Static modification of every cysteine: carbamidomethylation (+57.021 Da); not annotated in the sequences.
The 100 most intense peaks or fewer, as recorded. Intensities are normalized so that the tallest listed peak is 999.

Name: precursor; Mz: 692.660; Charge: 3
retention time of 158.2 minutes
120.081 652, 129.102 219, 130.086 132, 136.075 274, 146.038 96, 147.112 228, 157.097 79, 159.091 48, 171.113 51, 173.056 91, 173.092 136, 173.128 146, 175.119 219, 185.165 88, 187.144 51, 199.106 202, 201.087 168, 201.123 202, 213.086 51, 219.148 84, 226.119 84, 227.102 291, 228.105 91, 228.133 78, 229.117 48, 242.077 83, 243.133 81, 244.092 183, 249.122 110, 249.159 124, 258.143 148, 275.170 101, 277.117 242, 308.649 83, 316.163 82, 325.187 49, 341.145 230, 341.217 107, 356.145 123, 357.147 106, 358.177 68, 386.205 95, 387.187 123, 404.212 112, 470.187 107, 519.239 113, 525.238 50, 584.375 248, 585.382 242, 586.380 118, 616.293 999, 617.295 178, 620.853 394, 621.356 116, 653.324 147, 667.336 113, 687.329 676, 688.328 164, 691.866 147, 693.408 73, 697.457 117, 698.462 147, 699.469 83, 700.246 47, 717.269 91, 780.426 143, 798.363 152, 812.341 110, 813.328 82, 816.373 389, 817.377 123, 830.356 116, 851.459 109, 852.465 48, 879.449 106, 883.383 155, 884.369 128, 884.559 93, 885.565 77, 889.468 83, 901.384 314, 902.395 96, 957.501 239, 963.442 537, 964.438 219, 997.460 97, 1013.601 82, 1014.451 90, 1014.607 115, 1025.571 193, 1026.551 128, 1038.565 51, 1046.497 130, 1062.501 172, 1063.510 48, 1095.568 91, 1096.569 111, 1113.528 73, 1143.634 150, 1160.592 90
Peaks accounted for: y1 +K at 147.112, y3 +QE at 404.212, y4 +N(deam) at 519.239, y5 +P at 616.293, y5^2+ at 308.649, y6 +A at 687.329, y7 +E at 816.373, y8 +F at 963.442, y9 +V at 1062.501, b2 +AE at 201.087, b7 at 717.269, b8 +L at 830.356, b9 +A at 901.384, b11 +LV at 1113.528, y1-18 at 129.102, y1-17 at 130.086, y2-18 at 258.143, y3-18 at 386.205, y3-17 at 387.187, y7-18 at 798.363, b7-17 at 700.246, b8-18 at 812.341, b8-17 at 813.328, b9-18 at 883.383, b9-17 at 884.369, b10-17 at 997.460, a2 at 173.092, internal PN(deam) at 213.086, internal N(deam)Q at 244.092, internal FE-28 at 249.122, internal FE at 277.117, internal PN(deam)Q at 341.145, internal PN(deam)QE at 470.187, imm(F) at 120.081, y5 13C at 617.295, y6 13C at 688.328, y7 13C at 817.377, b9 13C at 902.395, y8 13C at 964.438, y9 13C at 1063.510
Peptide call: AEDNADTLALVFEAPN(deam)QEK (almost certain)
Elemental formula: C89H138N22O35
Theoretical neutral mass: 2074.9695 Da
Matched intensity: 53%
Bonds covered: 12 of 18
From protein: Proliferating cell nuclear antigen (PCNA, P12004)
Position in protein: 92-110
Species: Homo sapiens
Neutral mass: 2074.958 Da

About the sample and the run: The sample was sourced from Homo sapiens. Experimental condition: run type: fraction series; strain: HEK293; material: cells; dose: 250 µg peptide; fraction: 01. Cleavage enzyme: trypsin. Frag. method: HCD.